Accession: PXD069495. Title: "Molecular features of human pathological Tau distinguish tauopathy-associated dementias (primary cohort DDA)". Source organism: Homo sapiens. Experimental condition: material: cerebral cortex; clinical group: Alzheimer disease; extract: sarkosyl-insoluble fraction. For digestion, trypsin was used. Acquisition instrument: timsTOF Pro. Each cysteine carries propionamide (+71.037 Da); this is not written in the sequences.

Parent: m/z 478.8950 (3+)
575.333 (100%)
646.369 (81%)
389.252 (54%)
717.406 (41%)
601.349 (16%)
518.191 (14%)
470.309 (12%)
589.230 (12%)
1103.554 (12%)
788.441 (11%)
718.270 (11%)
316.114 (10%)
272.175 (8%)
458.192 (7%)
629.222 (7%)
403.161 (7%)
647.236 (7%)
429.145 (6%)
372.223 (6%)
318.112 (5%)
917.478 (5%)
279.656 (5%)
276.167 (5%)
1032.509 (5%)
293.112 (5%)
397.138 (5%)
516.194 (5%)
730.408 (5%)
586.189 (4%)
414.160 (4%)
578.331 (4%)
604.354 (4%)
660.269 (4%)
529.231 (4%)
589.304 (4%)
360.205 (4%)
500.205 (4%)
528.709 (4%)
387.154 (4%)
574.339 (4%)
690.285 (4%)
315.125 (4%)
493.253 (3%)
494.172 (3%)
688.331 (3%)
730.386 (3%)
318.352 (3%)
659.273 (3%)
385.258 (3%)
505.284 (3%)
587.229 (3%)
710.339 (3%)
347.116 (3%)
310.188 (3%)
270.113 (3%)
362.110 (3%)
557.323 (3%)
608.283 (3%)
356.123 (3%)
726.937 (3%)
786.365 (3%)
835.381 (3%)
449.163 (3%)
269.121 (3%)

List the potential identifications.
AEMADQ(deam)AAAWLTR 0.99

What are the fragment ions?
y2 at 276.167, y4-NH3²⁺ at 279.656, int ADQ(deam) at 316.114, int MAD at 318.112, y3-NH3 at 372.223, int ADQ(deam)A at 387.154, y3 at 389.252, b4 at 403.161, b5 at 518.191, y4-H2O at 557.323, y4 at 575.333, b6-H2O at 629.222, y5 at 646.369, b6 at 647.236, y6 at 717.406, b7 at 718.270, y7 at 788.441, y8 at 917.478, y9 at 1032.509, y10 at 1103.554